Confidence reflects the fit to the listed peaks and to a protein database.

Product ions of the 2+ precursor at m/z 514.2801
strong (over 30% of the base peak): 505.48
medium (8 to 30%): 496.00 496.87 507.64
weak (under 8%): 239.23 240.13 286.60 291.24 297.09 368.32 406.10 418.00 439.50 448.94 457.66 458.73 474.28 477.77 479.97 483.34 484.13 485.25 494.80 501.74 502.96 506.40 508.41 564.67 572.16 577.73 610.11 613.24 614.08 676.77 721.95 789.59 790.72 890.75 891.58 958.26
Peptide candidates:
1. HTIAVSQSGK, 0.98
Modified residues: none | Precursor error: -0.2 ppm | Matched intensity: 45% | Precursor neutral mass: 1026.546 Da | Stretches of unproven order: I3-Q7, S8-K10
Peak labels:
239.23 → b2
291.24 → y3
505.48 → prec-H2O 2+
789.59 → y8
790.72 → y8 isotope
890.75 → y9
891.58 → y9 isotope

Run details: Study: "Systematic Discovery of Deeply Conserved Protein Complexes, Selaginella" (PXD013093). Sample from Selaginella moellendorffii. The sample: run type: fraction series; material: green tissue; extract: native protein extract, size exclusion chromatography; fraction: SEC fraction 20. The digestion used trypsin. Measurements were performed with Orbitrap Fusion Lumos as the instrument. Low-resolution MS/MS; allow 0.5 m/z on fragment masses.